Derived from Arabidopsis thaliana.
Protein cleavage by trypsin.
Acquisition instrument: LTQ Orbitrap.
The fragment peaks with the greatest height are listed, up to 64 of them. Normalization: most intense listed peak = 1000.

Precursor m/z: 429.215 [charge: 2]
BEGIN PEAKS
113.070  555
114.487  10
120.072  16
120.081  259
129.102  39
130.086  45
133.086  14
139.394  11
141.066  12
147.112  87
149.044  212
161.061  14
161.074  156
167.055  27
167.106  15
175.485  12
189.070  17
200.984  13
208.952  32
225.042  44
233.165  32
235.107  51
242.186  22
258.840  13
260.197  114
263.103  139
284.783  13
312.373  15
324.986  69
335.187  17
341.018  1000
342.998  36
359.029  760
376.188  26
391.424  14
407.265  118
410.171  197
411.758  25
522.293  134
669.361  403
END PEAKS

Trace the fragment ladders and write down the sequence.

The precursor is at m/z 429.215, its charge is 2+, and its neutral mass is 856.415 Da.

y ions read from the C-terminal end; the starting point is water plus a proton (19.018):
y1 147.112: +128.094 = K
y2 260.197: +113.085 = L/I
y3 407.265: +147.068 = F
y4 522.293: +115.028 = D
y5 669.361: +147.068 = F
From: last y ion; to: whole peptide (MH+); difference: 188.06 = possibly G + M, or S + T (order not shown)

The steps fix {188.06}FDFLK, where a mass stands for residues that they leave open. Any L could be I.

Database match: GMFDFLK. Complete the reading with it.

- GM: calculated 188.062, observed 188.06
Calculated mass 856.415 Da; observed 856.415 Da.

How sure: firm, 99%
Identified fragments: 120.081 -> imm F, 129.102 -> y1-H2O, 130.086 -> y1-NH3, 147.112 -> y1, 161.074 -> a2, 189.070 -> b2, 242.186 -> y2-H2O, 260.197 -> y2, 335.187 -> y5^2, 376.188 -> int DFL, 407.265 -> y3, 410.171 -> int FDF, 522.293 -> y4, 669.361 -> y5